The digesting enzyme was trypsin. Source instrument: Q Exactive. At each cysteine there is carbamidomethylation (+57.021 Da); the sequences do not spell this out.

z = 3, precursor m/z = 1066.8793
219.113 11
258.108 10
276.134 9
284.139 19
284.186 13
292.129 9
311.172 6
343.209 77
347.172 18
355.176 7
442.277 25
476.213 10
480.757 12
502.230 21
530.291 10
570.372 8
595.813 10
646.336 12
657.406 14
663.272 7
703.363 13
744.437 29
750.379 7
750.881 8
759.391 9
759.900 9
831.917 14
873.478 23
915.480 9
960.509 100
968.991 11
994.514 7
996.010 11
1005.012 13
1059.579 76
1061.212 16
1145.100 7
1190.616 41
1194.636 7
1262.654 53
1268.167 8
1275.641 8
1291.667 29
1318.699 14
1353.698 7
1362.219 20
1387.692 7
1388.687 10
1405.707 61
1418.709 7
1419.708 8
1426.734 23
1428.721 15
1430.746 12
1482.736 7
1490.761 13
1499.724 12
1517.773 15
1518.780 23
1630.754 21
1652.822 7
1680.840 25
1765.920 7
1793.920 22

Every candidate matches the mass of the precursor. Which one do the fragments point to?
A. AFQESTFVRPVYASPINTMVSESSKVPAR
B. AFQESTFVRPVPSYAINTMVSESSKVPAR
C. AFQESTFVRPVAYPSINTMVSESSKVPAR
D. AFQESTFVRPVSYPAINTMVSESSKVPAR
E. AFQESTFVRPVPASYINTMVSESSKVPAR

Candidate E.

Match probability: 0.99
Annotation: 960.509 [y9], 343.209 [y3], 1059.579 [y10], 1405.707 [y13], 1262.654 [b11], 1190.616 [y11], 744.437 [y7], 1291.667 [y12], 1680.840 [b15], 442.277 [y4], 873.478 [y8], 1426.734 [y26^2], 1518.780 [y14], 1793.920 [b16], 1362.219 [y25^2], 347.172 [b3], 1061.212 [p-NH3^3], 1517.773 [b14], 1428.721 [b26^2], 831.917 [b15-H2O^2], 1318.699 [y24^2], 657.406 [y6], 1490.761 [y27^2], 703.363 [y13^2], 1005.012 [b18^2], 1430.746 [b13], 646.336 [y12^2], 480.757 [y9^2], 968.991 [y18^2], 219.113 [b2], 996.010 [b18-H2O^2], 476.213 [b4], 530.291 [y10^2], 258.108 [QE internal], 595.813 [y11^2], 1388.687 [y13-NH3], 759.900 [y14^2], 759.391 [b14^2], 276.134 [FQ internal], 750.881 [b14-NH3^2], 1268.167 [y23^2], 1419.708 [b26-H2O^2], 570.372 [y5], 750.379 [b14-H2O^2], 1353.698 [y25-NH3^2], 1145.100 [y21^2], 1387.692 [y13-H2O], 1765.920 [a16], 1194.636 [y22^2]